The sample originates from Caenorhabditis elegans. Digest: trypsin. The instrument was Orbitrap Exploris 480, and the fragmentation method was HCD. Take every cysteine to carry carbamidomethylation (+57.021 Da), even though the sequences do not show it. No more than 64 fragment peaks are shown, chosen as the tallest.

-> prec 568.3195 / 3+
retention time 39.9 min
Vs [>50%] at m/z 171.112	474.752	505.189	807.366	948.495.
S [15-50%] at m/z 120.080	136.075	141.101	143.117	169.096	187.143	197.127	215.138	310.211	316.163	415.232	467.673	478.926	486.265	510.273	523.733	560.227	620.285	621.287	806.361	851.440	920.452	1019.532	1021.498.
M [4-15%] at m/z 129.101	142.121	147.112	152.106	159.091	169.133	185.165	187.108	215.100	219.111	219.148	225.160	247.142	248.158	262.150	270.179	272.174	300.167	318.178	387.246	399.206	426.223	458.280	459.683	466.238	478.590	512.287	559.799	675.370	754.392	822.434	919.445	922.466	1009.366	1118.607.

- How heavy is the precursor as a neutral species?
  (m/z − 1.00728) × 3 = 1701.937 Da.

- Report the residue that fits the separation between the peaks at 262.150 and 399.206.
  The distance between the peaks is 137.056, which fits the residue mass of histidine (H), 137.059.

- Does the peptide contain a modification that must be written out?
  Nope.

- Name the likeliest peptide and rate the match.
  AVVPAFVAPPNQIHSR
Estimated confidence: very strong, 99%
Other possibilities: nothing close

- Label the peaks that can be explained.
  immonium F at 120.080, a2 at 143.117, b2 at 171.112, y2 at 262.150, b3 at 270.179, PAF internal at 316.163, AFV internal at 318.178, y3 at 399.206, VPAF internal at 415.232, y7²⁺ at 426.223, y8-NH3²⁺ at 466.238, y8²⁺ at 474.752, y13³⁺ at 478.590, PAFVA internal at 486.265, y9²⁺ at 510.273, y4 at 512.287, y10²⁺ at 559.799, y6 at 754.392, y7 at 851.440, y8 at 948.495, y9 at 1019.532, y10 at 1118.607